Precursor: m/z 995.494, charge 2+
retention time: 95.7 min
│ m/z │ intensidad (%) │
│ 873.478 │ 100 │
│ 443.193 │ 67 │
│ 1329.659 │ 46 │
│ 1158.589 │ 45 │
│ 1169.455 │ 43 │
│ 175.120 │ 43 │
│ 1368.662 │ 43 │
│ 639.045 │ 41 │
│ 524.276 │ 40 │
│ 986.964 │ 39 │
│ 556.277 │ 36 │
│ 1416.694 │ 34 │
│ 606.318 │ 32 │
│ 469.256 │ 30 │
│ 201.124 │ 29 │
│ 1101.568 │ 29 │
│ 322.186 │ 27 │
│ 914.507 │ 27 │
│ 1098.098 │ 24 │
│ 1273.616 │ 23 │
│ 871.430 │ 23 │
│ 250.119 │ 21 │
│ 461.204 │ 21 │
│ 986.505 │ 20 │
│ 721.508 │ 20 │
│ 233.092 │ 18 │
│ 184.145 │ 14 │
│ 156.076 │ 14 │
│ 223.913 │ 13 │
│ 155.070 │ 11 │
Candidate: [-17.0265]-QVYSLSGNGPMPGLHFFR
How sure: high, 99%
Mods: cyclisation to pyroglutamate on the N-terminus; Chemical formula: C92H132N24O24S; Backbone bonds with an ion: 10 of 17; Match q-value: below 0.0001; Taxon: Mus musculus; Observed mass: 1988.973 Da; Order not fixed by the main ion series: Q1-S4, G7-N8, P10-M11, P12-L14
Peak annotations:
mz,ion
873.478,y7
443.193,b4-H2O
1329.659,y12
1158.589,y10
175.120,y1
556.277,b5-H2O
1416.694,y13
606.318,y4
469.256,y3
201.124,SL internal
1101.568,y9
322.186,y2
461.204,b4

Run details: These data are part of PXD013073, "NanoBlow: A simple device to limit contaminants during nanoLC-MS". Species sampled: Mus musculus. The sample: material: brain tryptic digest; dose: 100 ng peptide injected. Proteins were cut into peptides with trypsin. Instrument and fragmentation method: Q Exactive, HCD.